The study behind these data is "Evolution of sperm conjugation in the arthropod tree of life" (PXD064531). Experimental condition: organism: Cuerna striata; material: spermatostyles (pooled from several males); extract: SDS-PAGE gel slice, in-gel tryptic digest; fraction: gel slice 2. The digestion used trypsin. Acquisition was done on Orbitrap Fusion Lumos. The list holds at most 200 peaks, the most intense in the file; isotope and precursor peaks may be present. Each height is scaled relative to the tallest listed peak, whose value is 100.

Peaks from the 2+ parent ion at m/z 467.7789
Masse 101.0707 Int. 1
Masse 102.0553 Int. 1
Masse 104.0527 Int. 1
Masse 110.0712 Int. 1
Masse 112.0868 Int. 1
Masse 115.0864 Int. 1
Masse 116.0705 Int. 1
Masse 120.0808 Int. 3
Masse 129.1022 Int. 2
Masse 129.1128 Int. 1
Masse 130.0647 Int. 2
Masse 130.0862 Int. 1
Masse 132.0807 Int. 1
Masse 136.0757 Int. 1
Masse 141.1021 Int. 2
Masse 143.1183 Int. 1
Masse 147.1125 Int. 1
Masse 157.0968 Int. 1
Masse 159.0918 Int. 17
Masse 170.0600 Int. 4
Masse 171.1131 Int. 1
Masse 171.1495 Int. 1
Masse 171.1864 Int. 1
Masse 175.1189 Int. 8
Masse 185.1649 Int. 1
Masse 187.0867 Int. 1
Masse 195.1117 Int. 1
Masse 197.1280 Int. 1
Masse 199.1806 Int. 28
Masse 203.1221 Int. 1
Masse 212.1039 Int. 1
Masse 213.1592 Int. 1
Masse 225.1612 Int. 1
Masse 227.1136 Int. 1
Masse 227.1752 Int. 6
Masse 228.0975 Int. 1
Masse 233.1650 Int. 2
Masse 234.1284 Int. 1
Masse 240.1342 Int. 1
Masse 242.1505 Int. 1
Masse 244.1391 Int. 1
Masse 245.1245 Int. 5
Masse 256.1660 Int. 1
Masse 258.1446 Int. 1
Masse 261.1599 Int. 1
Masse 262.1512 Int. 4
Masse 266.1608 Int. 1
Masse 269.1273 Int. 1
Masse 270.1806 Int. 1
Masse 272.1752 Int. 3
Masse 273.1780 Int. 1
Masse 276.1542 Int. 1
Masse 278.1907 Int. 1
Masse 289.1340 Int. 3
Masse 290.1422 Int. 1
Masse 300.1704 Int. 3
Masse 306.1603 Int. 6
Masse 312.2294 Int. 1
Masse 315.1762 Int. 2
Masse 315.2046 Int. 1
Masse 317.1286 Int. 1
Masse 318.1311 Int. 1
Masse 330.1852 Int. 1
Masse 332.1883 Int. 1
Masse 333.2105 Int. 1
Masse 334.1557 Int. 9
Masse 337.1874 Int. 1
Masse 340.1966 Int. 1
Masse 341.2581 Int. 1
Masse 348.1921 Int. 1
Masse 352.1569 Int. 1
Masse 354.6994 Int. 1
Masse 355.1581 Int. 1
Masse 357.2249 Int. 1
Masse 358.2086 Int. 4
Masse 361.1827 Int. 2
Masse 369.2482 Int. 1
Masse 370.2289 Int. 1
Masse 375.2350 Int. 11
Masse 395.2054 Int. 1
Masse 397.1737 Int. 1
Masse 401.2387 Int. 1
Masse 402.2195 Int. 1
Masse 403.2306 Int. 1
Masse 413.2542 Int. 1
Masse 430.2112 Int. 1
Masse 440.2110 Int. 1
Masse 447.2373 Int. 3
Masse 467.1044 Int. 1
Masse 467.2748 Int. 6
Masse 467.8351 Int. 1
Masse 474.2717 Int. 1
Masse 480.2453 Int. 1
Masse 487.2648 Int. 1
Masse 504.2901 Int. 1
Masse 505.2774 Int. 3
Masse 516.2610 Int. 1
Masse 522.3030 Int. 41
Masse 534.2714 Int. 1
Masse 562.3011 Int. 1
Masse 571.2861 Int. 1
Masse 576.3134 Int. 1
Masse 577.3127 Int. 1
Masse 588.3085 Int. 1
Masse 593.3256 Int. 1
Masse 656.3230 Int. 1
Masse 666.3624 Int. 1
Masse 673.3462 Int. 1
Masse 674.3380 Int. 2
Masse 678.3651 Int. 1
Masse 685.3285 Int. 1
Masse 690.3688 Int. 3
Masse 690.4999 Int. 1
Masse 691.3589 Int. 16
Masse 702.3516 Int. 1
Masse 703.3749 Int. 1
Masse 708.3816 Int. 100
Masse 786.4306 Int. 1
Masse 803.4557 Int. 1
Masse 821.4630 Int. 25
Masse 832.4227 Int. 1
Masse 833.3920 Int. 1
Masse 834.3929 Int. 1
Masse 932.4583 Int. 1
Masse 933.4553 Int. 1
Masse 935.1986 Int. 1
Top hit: ILWFISR 99%
Calculated mass: 933.5436 Da
Cleavages seen: 6 of 6
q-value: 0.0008
Observed mass: 933.543 Da
Assigned peaks: immonium R-17 112.09, immonium F 120.08, immonium R 129.11, immonium W 159.09, y(1) 175.12, a(2) 199.18, b(2) 227.18, internal FI-28 233.17, y(2)-18 244.14, y(2)-17 245.12, internal FI 261.16, y(2) 262.15, internal LW-28 272.18, internal LW-28+i 273.18, internal LW 300.17, internal WF-28 306.16, internal WF 334.16, internal FIS 348.19, y(3)-18 357.22, y(3)-17 358.21, y(3) 375.24, b(3) 413.25, internal LWF 447.24, y(4)-18 504.29, y(4)-17 505.28, y(4) 522.30, internal WFIS 534.27, y(5)-18 690.37, y(5)-17 691.36, y(5) 708.38, y(6)-18 803.46, y(6) 821.46